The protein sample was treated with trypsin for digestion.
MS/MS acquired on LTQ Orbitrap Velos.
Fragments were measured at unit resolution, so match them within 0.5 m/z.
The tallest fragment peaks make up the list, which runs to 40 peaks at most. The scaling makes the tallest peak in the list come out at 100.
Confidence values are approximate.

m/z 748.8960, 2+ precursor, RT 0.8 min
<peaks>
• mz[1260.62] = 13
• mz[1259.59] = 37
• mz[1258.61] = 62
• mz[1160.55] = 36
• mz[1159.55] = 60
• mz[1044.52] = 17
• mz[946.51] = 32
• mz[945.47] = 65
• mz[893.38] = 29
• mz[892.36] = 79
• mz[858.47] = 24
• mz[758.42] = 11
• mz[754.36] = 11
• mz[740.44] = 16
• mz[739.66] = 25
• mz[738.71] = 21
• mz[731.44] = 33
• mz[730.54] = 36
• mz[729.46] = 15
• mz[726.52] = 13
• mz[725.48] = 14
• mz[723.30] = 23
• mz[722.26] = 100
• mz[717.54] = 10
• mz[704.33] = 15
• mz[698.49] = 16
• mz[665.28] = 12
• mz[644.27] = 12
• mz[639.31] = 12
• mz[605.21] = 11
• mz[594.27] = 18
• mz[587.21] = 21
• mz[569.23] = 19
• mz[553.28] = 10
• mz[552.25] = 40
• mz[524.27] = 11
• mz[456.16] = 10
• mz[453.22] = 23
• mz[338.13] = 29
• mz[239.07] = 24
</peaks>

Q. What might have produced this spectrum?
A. THVDVSDPTLTALK
Posterior probability: 0.99

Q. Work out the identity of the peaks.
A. b(2) 239.07, b(3) 338.13, b(4) 453.22, a(5) 524.27, b(5) 552.25, b(5) M+1 553.28, b(6) 639.31, y(13)^2+ 698.49, y(7)-H2O 725.48, prec-H2O^2+ 739.66, b(7) 754.36, y(8) 858.47, y(9) 945.47, y(9) M+1 946.51, y(10) 1044.52, y(11) 1159.55, y(11) M+1 1160.55, y(12) 1258.61, y(12) M+1 1259.59

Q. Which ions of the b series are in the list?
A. b2, b3, b4, b5, b6 and b7.

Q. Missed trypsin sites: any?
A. No.

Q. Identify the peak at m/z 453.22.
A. m/z 453.22 represents b(4), namely the first 4 residues (THVD), charge 1+.